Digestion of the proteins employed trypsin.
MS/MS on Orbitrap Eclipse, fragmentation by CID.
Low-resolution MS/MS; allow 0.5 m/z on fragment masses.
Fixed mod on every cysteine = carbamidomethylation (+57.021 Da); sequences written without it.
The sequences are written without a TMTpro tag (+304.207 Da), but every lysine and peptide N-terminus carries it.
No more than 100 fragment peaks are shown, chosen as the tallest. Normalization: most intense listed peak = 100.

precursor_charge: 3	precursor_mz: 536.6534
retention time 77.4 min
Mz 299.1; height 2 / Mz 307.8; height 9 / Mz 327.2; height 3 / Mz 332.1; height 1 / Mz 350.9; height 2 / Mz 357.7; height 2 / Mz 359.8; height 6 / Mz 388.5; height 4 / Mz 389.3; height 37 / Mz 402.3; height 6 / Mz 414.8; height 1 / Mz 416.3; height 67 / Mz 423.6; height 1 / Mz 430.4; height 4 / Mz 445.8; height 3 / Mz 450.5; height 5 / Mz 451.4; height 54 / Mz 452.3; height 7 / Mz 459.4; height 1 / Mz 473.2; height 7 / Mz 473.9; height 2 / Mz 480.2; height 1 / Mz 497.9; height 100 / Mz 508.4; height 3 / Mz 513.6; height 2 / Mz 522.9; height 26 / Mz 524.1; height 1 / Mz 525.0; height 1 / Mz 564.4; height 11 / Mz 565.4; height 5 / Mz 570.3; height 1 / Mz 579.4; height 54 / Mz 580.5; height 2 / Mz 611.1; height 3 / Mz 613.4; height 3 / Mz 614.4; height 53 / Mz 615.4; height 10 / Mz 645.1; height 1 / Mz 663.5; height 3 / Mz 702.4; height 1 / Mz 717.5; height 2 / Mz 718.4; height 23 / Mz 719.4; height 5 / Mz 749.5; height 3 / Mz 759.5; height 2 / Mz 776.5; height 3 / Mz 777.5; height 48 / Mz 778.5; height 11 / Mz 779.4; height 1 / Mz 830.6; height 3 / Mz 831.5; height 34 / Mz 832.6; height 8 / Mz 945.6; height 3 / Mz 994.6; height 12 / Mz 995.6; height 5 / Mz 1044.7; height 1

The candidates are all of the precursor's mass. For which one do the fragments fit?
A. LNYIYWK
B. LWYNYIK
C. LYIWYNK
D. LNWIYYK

Answer: D
Matched b and y ion counts: 1 for A, 3 for B, 2 for C and 9 for D.

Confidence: 95%
Fragment ions:
y1: 451.4
y2: 614.4
y2^2: 307.8
y3: 777.5
y3^2: 389.3
y4^2: 445.8
b3: 718.4
b4: 831.5
b4^2: 416.3
b5: 994.6
b5^2: 497.9
b6^2: 579.4
y1 iso1: 452.3
y2 iso1: 615.4
b3 iso1: 719.4
y3 iso1: 778.5
b4 iso1: 832.6
b5 iso1: 995.6